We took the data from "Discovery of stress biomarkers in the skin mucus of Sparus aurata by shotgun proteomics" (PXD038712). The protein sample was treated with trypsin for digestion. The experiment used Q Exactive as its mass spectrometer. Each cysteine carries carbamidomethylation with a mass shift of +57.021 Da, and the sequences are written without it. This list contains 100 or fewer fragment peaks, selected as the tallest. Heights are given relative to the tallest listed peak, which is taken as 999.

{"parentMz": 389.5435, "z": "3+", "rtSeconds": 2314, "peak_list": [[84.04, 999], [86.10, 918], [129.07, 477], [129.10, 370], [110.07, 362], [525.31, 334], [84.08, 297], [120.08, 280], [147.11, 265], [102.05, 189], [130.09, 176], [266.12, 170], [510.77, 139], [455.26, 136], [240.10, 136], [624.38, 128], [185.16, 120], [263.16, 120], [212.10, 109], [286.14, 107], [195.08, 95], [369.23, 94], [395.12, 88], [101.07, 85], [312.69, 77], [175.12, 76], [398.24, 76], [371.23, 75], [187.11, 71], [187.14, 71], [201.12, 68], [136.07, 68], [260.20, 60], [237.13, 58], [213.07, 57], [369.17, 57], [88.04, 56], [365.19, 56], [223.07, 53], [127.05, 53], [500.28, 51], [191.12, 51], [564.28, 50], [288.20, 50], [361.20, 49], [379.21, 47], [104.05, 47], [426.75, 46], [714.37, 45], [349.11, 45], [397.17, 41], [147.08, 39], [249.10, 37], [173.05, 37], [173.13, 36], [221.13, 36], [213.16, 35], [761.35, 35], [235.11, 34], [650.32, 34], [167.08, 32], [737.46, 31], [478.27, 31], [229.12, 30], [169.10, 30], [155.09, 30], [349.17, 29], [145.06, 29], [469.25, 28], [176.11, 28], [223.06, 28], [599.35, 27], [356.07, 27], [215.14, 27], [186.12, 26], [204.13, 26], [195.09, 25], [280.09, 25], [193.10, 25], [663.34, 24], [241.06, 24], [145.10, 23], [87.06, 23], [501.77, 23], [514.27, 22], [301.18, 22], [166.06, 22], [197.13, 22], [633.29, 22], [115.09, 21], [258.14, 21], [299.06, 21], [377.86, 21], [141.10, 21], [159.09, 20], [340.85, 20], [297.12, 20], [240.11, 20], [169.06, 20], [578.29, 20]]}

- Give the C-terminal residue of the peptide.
  Lysine (K)

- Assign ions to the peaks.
  84.04 (immonium E-H2O) | 84.08 (immonium K-NH3) | 86.10 (immonium L/I) | 88.04 (immonium D) | 101.07 (immonium Q) | 102.05 (a1) | 110.07 (immonium H) | 129.10 (y1-H2O) | 130.09 (y1-NH3) | 147.11 (y1) | 240.10 (b2-H2O) | 260.20 (y2) | 263.16 (y4²⁺) | 286.14 (int(GDL)) | 297.12 (b3-H2O) | 312.69 (y5²⁺) | 365.19 (int(VHQ)) | 369.23 (y6²⁺) | 371.23 (y3-NH3) | 379.21 (int(HQL)) | 426.75 (y7²⁺) | 455.26 (y8²⁺) | 478.27 (int(LVHQ)) | 510.77 (y9-NH3²⁺) | 525.31 (y4) | 624.38 (y5) | 737.46 (y6) | 761.35 (b7-H2O)

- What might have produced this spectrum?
  EQGDLVHQLK (prob. 0.99)